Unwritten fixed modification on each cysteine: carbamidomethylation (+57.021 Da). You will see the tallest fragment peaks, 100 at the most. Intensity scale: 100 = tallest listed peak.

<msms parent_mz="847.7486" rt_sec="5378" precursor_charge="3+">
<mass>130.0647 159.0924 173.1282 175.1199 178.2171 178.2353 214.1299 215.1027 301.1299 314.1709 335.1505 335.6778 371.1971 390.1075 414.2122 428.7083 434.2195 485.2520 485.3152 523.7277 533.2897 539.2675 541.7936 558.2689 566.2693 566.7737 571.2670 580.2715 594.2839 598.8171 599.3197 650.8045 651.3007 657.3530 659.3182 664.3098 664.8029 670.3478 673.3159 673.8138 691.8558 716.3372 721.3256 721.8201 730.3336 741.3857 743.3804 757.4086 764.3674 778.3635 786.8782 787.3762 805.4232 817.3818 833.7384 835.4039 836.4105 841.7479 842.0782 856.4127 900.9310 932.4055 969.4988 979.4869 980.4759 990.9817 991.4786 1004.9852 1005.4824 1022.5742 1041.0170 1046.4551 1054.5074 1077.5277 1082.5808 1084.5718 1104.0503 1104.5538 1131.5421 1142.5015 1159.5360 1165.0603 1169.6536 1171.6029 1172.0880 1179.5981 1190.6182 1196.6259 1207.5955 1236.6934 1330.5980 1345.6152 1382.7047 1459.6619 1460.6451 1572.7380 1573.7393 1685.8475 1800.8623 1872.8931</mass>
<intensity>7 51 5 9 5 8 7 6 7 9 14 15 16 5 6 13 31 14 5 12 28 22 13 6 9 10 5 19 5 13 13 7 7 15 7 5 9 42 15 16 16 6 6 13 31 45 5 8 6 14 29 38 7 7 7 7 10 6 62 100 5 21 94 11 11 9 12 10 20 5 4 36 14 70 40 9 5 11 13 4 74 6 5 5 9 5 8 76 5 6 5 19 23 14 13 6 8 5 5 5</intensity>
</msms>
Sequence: GRWGTVCDNLWNLLDAHVVCR (near certain)
Modified residues: only the fixed ones
Calculated mass: 2540.2165 Da
Precursor mass error: +2.9 ppm
Cleavages seen: 16 of 20
Precursor neutral mass: 2540.224 Da
Peak annotations: 159.0924 -> imm(W); 175.1199 -> y1; 214.1299 -> b2; 301.1299 -> internal-WN; 335.1505 -> y2; 335.6778 -> y5(2+); 371.1971 -> y6(2+); 390.1075 -> internal-CDN; 414.2122 -> internal-NLW; 428.7083 -> y7(2+); 434.2195 -> y3; 485.2520 -> y8(2+); 523.7277 -> b9(2+); 533.2897 -> y4; 541.7936 -> y9(2+); 571.2670 -> b10-H2O(2+); 580.2715 -> b10(2+); 598.8171 -> y10(2+); 599.3197 -> y10(2+)+i; 657.3530 -> b6; 664.3098 -> b11-H2O(2+); 664.8029 -> b11-NH3(2+); 670.3478 -> y5; 673.3159 -> b11(2+); 673.8138 -> b11(2+)+i; 691.8558 -> y11(2+); 721.3256 -> b12-H2O(2+); 721.8201 -> b12-NH3(2+); 730.3336 -> b12(2+); 741.3857 -> y6; 778.3635 -> b13-NH3(2+); 786.8782 -> b13(2+); 787.3762 -> b13(2+)+i; 805.4232 -> y13(2+); 817.3818 -> b7; 841.7479 -> parent-H2O(3+); 842.0782 -> parent-NH3(3+); 856.4127 -> y7; 900.9310 -> b15(2+); 932.4055 -> b8; 969.4988 -> y8; 1004.9852 -> b17(2+); 1005.4824 -> b17(2+)+i; 1046.4551 -> b9; 1054.5074 -> b18(2+); 1082.5808 -> y9; 1104.0503 -> b19(2+); 1104.5538 -> b19(2+)+i; 1131.5421 -> a10; 1142.5015 -> b10-NH3; 1159.5360 -> b10; 1179.5981 -> y10-NH3; 1196.6259 -> y10; 1345.6152 -> b11; 1382.7047 -> y11; 1459.6619 -> b12; 1572.7380 -> b13; 1573.7393 -> b13+i; 1800.8623 -> b15

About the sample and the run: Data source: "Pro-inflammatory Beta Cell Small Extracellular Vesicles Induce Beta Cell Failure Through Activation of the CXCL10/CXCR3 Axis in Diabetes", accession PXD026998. Source organism: Mus musculus. Recorded for this sample: strain: MIN6; material: small extracellular vesicles from beta cells; treatment: pro-inflammatory cytokines. The proteins were cleaved with trypsin. Run on Orbitrap Fusion Lumos, fragmented with HCD.